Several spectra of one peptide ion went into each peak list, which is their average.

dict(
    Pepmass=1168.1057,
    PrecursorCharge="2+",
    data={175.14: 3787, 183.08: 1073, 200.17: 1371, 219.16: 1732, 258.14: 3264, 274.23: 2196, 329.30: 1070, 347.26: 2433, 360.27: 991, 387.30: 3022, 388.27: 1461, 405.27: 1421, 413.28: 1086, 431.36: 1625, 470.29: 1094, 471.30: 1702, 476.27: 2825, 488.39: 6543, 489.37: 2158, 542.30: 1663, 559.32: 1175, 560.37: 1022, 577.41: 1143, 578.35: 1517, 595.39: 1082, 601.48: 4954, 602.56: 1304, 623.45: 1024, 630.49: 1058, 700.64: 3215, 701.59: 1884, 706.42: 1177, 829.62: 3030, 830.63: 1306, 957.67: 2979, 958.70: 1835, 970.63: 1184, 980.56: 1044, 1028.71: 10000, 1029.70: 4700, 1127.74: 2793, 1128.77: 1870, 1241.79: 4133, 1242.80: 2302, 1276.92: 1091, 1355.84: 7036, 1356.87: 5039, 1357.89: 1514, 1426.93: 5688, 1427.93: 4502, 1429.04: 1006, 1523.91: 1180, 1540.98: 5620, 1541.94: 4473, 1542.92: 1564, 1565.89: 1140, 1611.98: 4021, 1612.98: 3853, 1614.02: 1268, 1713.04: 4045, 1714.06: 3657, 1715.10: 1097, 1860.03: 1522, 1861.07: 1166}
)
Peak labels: 175.14 y1 | 219.16 b2 | 274.23 y2 | 329.30 b3-18 | 347.26 b3 | 387.30 y3 | 471.30 y4-17 | 476.27 b4 | 488.39 y4 | 489.37 y4 iso1 | 595.39 a5 | 601.48 y5 | 602.56 y5 iso1 | 623.45 b5 | 700.64 y6 | 701.59 y6 iso1 | 706.42 b6-18 | 829.62 y7 | 830.63 y7 iso1 | 957.67 y8 | 958.70 y8 iso1 | 980.56 b9 | 1028.71 y9 | 1029.70 y9 iso1 | 1127.74 y10 | 1128.77 y10 iso1 | 1241.79 y11 | 1242.80 y11 iso1 | 1355.84 y12 | 1356.87 y12 iso1 | 1426.93 y13 | 1427.93 y13 iso1 | 1523.91 y14-17 | 1540.98 y14 | 1541.94 y14 iso1 | 1611.98 y15 | 1612.98 y15 iso1 | 1713.04 y16 | 1714.06 y16 iso1 | 1860.03 y17 | 1861.07 y17 iso1
Proposed sequence: FAQEFTANANNVAQEVITLVR
Assignment confidence: 99%
Modified residues: none | Chemical formula: C103H163N29O33 | Calculated mass: 2334.1968 Da | Matched intensity: 81% | Backbone bonds with an ion: 19 of 20 | Residues the ladder does not order: F1-A2

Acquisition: Source organism: Zea mays. The experiment used HCD for fragmentation. The fragment scans are low resolution (about ±0.5 m/z).